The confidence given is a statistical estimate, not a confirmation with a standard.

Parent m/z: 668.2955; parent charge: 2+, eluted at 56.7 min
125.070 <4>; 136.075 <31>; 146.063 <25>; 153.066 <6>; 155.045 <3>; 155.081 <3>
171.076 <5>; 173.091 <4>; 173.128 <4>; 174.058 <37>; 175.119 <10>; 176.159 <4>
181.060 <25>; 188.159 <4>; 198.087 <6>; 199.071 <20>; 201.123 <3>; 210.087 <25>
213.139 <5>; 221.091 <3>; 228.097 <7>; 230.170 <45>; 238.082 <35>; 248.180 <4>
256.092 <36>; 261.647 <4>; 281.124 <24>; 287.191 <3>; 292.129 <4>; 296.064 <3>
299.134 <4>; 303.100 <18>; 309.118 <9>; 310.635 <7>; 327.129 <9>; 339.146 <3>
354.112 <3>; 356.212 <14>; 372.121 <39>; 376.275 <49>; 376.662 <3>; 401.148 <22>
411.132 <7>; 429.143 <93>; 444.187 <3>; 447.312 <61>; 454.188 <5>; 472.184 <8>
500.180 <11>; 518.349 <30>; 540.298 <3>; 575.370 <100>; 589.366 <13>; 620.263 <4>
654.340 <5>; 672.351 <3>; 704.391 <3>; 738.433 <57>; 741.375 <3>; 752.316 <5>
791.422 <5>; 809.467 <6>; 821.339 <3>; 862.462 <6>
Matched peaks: 376.275 [y1]; 447.312 [y2]; 518.349 [y3]; 575.370 [y4]; 738.433 [y5]; 809.467 [y6]; 174.058 [b1]; 303.100 [b2]; 372.121 [b3-H3PO4]; 429.143 [b4-H3PO4]; 500.180 [b5-H3PO4]; 146.063 [a1]; 221.091 [int(YG)]; 292.129 [int(GAY)]; 296.064 [int(S[Phospho]GA)]; 136.075 [imm(Y)]; 230.170 [tag ion]
Interpretation: [Acetyl]-MES[Phospho]GAYGAAK[TMT6plex]
Probability: 99%
Mods: acetylation on the N-terminus, phosphorylation on S3 and a TMT 6/10/11-plex tag on K10
Theoretical neutral mass: 1334.5781 Da
Share of listed intensity explained: 61%
Bond coverage: 8 of 9
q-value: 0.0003
From protein: Synaptogyrin-2 (SYNGR2, O43760)
Position in protein: 1-10
Measured neutral mass: 1334.576 Da
Stretches of unproven order: S3-G4

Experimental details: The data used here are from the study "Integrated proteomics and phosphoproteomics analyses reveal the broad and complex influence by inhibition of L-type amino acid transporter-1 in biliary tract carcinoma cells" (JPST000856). The analysed material came from Homo sapiens. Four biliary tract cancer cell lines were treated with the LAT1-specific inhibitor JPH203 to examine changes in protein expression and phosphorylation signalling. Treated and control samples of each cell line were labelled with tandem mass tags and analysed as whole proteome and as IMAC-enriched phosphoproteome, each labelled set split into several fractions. Recorded for this sample: strain: KKU-213; material: biliary tract cancer cells; extract: IMAC phosphopeptide enrichment. Protein cleavage by trypsin. The instrument was Q Exactive.